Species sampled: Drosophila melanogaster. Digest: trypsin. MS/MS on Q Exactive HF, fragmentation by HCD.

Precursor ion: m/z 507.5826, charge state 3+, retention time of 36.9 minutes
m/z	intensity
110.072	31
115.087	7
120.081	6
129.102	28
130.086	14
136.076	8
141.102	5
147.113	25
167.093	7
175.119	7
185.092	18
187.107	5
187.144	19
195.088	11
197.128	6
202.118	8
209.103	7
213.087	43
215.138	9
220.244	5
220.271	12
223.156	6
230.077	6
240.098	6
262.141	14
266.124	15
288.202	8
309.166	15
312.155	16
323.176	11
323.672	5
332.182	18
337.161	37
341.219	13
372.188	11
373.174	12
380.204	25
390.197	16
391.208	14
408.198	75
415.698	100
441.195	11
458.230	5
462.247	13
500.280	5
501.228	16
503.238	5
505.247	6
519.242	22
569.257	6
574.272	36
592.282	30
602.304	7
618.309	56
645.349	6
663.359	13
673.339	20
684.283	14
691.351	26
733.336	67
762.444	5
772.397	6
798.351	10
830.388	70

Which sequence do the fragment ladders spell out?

The precursor m/z of 507.5826 at charge 3+ translates to a neutral mass of 1519.726 Da.

In the y series, reading runs from the C-terminus and begins at water plus a proton (19.018):
y1 147.113: +128.095 = K
y2 262.141: +115.028 = D
y3 390.197: +128.056 = Q
y4 519.242: +129.045 = E
y5 618.309: +99.067 = V
y6 733.336: +115.027 = D
y7 830.388: +97.052 = P
Remainder from the last y ion to MH+: 690.35 = an unassigned stretch

Start at 1.007 (a proton) and follow the b series from the N-terminus:
b 337.161: +336.154 = an unassigned stretch
b 408.198: +71.037 = A
b 505.247: +97.049 = P
b 592.282: +87.035 = S
b 691.351: +99.069 = V

That gives [336.154 Da]APSVPDVEQDK; these steps do not settle the rest.

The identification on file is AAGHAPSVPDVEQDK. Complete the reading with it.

AAGH accounts for the 336.154 gap (calc. 336.155).
Whole peptide: calculated 1519.727 Da, measured 1519.726.

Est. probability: 0.99
Peak labels: imm H (110.07) | a2+ (115.09) | y1-H2O+ (129.10) | y1-NH3+ (130.09) | y1+ (147.11) | internal GH-CO (167.09) | internal PS (185.09) | internal SV (187.11) | internal GH (195.09) | internal VP (197.13) | internal HA (209.10) | internal PD (213.09) | y2+ (262.14) | internal AGH (266.12) | a4+ (309.17) | internal VPD (312.16) | b4+ (337.16) | y3-H2O+ (372.19) | y3-NH3+ (373.17) | a5+ (380.20) | y3+ (390.20) | b5+ (408.20) | y7++ (415.70) | internal PDVE (441.20) | y4-H2O+ (501.23) | b6+ (505.25) | y4+ (519.24) | internal PDVEQ (569.26) | b7-H2O+ (574.27) | b7+ (592.28) | y5+ (618.31) | a8+ (663.36) | b8-H2O+ (673.34) | internal PDVEQD (684.28) | b8+ (691.35) | y6+ (733.34) | y7+ (830.39)